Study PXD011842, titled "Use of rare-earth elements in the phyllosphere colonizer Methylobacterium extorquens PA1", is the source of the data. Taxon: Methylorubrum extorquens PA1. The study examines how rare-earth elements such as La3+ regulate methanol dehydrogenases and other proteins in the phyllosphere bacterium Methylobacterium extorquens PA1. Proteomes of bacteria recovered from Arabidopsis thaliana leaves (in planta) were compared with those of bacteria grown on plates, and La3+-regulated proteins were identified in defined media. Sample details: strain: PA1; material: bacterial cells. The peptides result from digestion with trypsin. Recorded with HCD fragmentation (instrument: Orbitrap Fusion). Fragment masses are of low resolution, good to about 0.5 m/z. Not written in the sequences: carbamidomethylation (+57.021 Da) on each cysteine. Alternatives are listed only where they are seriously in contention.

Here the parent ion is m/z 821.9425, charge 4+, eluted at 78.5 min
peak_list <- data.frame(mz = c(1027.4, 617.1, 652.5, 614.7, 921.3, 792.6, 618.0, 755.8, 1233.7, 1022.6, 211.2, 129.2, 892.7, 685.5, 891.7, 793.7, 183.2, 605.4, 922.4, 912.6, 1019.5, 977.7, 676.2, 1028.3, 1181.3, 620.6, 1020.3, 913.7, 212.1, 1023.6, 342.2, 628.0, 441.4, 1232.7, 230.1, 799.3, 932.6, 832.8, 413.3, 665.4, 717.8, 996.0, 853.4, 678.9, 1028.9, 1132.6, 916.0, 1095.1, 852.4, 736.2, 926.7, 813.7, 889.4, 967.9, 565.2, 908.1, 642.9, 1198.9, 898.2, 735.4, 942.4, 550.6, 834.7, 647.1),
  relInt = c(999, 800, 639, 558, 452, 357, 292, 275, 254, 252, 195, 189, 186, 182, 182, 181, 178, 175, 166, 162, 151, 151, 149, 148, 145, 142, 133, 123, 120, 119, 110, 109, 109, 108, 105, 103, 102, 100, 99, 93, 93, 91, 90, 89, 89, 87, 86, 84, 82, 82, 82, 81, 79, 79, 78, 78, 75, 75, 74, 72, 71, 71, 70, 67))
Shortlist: {"TKAALEAAGLPVLHTETHIVPLMVGDAELCK": "99%"}
Monoisotopic mass: 3283.7309 Da; Explained intensity: 50%; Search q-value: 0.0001; Observed mass: 3283.741 Da; Stretches of unproven order: T1-A3, A4-G9, P11-H18, P21-L22, A27-K31
Peak labels: 1027.4 b20++, 617.1 y11++, 652.5 b19+++, 614.7 b6 or b18+++, 921.3 b18++, 792.6 y7, 1022.6 y9, 685.5 b7 or b20+++, 891.7 y8, 793.7 y7 iso1, 977.7 b19++, 620.6 y5, 1232.7 y11, 996.0 y28+++, 1132.6 b22++, 926.7 b10, 813.7 b9, 889.4 b26+++, 735.4 y6